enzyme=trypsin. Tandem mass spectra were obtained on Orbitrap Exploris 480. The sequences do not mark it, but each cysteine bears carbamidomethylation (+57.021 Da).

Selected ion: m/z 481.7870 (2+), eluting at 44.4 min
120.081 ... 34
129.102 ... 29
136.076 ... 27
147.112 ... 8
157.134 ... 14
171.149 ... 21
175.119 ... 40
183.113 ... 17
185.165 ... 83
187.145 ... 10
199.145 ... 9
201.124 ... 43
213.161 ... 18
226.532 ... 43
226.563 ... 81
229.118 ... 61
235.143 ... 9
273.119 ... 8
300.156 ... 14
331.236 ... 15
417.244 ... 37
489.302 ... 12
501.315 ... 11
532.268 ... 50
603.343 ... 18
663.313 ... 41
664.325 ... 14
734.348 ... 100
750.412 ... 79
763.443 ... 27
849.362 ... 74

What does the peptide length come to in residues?
Peptide length = 9 residues.

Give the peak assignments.
120.081 [imm F]; 129.102 [y1-18]; 147.112 [y1]; 185.165 [a2]; 213.161 [b2]; 273.119 [internal-NSA]; 331.236 [y3]; 489.302 [y5]; 603.343 [y6]; 750.412 [y7]

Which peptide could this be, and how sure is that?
{"IVFNSAALK": "high, 99%"}

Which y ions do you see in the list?
y1, y3, y5, y6 and y7.

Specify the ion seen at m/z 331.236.
The ion y3 accounts for m/z 331.236: the last 3 residues (ALK), charge 1+.

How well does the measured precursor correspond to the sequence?
The theoretical value, m/z 481.7871, yields a relative error of -0.2 ppm.

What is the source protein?
Aminopeptidase (FOMPIDRAFT_1169421, S8DMV1, Fomitopsis schrenkii), residues 50 to 58.